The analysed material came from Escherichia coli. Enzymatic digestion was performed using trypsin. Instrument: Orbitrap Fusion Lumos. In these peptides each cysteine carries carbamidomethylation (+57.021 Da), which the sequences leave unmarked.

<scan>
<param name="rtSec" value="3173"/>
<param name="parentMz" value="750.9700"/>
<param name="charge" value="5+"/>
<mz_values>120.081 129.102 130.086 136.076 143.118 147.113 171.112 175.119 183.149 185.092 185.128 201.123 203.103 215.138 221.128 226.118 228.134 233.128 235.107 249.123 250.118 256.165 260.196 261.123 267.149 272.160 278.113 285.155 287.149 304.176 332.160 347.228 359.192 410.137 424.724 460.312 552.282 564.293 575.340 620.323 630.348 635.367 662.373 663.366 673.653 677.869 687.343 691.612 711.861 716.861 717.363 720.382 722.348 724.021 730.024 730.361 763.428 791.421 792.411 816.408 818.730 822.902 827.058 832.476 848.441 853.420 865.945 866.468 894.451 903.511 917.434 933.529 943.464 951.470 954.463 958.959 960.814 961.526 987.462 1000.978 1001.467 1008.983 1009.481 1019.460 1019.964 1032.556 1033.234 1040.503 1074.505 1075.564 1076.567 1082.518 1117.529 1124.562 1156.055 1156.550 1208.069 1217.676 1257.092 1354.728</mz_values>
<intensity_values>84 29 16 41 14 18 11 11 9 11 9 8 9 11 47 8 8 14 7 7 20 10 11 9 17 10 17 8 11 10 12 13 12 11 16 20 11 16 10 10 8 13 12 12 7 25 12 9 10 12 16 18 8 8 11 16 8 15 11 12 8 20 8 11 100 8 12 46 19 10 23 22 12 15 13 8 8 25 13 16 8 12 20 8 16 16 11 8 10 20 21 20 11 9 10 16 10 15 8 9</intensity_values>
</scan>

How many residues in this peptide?
Length: 34 residues.

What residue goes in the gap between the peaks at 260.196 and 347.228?
With a residue mass of 87.032, serine (S) matches the gap of 87.032.

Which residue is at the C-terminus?
K = lysine.

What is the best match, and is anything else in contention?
{"FRPYVGAGINYTTFFDNGFNDHGKEAGLSDLSLK": "near certain, 99%"}

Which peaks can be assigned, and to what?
[(147.113, "y1"), (260.196, "y2"), (347.228, "y3"), (460.312, "y4"), (575.340, "y5"), (662.373, "y6"), (832.476, "y8"), (903.511, "y9"), (1032.556, "y10"), (1217.676, "y12"), (1354.728, "y13"), (677.869, "y13++"), (792.411, "y15++"), (865.945, "y16++"), (894.451, "y17++"), (951.470, "y18++"), (1008.983, "y19++"), (1082.518, "y20++"), (1156.055, "y21++"), (1257.092, "y23++"), (987.462, "y27+++"), (1117.529, "y31+++"), (304.176, "b2"), (564.293, "b4"), (663.366, "b5"), (720.382, "b6"), (791.421, "b7"), (848.441, "b8"), (424.724, "b8++"), (961.526, "b9"), (1075.564, "b10"), (129.102, "y1-H2O"), (130.086, "y1-NH3"), (287.149, "b2-NH3"), (711.861, "b13-H2O++"), (635.367, "a5"), (763.428, "a7"), (933.529, "a9"), (143.118, "internal GI-CO"), (171.112, "internal GI"), (185.092, "internal TT-H2O"), (201.123, "internal LS"), (203.103, "internal TT"), (221.128, "internal TF-CO"), (228.134, "internal IN"), (233.128, "internal PY-CO"), (249.123, "internal TF"), (250.118, "internal NY-CO"), (261.123, "internal PY"), (278.113, "internal NY"), (285.155, "internal GIN"), (120.081, "imm. F"), (136.076, "imm. Y"), (1009.481, "y19++ iso1"), (1076.567, "b10 iso1"), (1156.550, "y21++ iso1")]

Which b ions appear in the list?
b2, b4, b5, b6, b7, b8, b9 and b10.

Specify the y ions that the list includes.
y1, y2, y3, y4, y5, y6, y8, y9, y10, y12, y13, y15, y16, y17, y18, y19, y20, y21, y23, y27 and y31.

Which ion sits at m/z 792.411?
m/z 792.411 represents y15++, namely the last 15 residues (NDHGKEAGLSDLSLK), charge 2+.